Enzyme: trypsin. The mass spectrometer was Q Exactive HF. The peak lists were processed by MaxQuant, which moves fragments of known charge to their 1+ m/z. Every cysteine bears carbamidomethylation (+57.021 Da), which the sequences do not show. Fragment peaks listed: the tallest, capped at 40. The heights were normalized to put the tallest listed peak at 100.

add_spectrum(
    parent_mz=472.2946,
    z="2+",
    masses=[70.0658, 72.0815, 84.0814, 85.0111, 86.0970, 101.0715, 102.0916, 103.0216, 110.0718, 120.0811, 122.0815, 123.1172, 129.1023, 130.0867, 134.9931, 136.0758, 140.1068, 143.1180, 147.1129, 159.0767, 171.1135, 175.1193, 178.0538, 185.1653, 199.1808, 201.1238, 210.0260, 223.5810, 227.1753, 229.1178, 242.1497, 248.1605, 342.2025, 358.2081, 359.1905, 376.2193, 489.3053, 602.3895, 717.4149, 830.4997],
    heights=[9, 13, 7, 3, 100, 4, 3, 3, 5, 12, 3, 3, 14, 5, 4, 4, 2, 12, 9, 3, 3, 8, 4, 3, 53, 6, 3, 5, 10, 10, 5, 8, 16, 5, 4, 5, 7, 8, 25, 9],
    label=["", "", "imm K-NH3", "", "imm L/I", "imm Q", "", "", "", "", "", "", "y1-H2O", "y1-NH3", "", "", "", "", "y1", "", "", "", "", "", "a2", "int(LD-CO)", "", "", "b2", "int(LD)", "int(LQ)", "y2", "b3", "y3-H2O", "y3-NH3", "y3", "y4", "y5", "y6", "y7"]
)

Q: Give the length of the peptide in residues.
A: Residues: 8.

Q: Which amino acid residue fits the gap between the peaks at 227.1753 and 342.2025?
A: The difference is 115.0272, which corresponds to aspartate (D), residue mass 115.0269.

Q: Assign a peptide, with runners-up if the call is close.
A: LLDLLQTK
Reliability: 0.99

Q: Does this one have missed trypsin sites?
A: There are none.